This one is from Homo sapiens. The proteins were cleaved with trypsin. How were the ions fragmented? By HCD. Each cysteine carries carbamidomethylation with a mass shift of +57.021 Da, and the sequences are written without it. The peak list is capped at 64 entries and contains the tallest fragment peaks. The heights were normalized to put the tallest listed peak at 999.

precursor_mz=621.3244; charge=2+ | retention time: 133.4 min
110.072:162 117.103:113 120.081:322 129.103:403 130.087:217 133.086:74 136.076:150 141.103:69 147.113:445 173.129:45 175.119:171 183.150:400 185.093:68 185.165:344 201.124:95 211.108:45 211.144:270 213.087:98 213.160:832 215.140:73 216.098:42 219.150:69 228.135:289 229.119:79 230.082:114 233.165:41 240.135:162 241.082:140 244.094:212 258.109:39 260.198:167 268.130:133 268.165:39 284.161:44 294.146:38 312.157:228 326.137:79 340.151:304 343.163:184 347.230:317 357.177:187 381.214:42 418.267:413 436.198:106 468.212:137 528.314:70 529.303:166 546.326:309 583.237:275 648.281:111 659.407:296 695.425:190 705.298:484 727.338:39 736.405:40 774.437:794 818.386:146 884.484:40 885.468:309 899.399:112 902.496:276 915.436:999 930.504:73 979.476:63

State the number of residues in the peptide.
A total of 11 residues.

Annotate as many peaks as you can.
147.113 y1
260.198 y2
347.230 y3
418.267 y4
546.326 y5
659.407 y6
774.437 y7
902.496 y8
241.082 b2
340.151 b3
468.212 b4
583.237 b5
129.103 y1-H2O
130.087 y1-NH3
528.314 y5-H2O
529.303 y5-NH3
884.484 y8-H2O
885.468 y8-NH3
213.087 a2
312.157 a3
343.163 int(VQD)
357.177 int(EVQ)

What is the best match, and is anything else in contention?
(pyro)-QEVQDLQASLK (99%)